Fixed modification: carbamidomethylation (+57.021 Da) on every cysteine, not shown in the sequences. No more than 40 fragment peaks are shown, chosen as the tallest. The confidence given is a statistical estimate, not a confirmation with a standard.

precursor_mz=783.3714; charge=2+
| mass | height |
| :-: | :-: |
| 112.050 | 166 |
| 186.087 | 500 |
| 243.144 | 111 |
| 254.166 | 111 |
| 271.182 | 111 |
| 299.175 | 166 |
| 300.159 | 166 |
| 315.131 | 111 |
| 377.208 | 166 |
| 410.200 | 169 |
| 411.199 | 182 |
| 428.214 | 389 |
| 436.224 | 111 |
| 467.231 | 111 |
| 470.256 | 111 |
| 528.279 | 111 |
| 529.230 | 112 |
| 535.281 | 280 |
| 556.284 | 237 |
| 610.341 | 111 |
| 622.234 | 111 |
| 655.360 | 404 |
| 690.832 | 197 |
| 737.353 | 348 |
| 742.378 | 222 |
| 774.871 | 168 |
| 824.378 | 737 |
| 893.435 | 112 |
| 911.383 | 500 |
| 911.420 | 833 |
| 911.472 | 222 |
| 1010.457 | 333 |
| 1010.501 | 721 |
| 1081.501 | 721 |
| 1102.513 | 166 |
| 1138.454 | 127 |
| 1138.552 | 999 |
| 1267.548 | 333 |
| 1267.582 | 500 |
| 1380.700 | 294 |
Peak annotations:
mz,ion
377.208,y3
535.281,y5
824.378,y8
911.383,y9
1010.457,y10
1081.501,y11
1267.548,y13
690.832,y14^2
186.087,b2
299.175,b3
428.214,b4
556.284,b6
742.378,b8
1102.513,b12
410.200,b4-18
467.231,b5-18
271.182,a3
528.279,a6
774.871,prec-17^2
300.159,IEG internal
Proposed peptide: GQIEGAVSSSDASTEK
Confidence: firm
PTMs: none
Molecular formula: C62H104N18O29
Monoisotopic mass: 1564.7217 Da
Share of listed intensity explained: 50%
Backbone bonds with an ion: 10 of 15
Species: Escherichia coli
Residues the ladder does not order: G1-Q2, S9-D11, T14-K16

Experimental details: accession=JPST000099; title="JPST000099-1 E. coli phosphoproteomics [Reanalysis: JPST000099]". This one is from Escherichia coli. Conditions of this sample: extract: phosphopeptide enrichment. The digest was prepared with trypsin. Which instrument? TripleTOF 5600.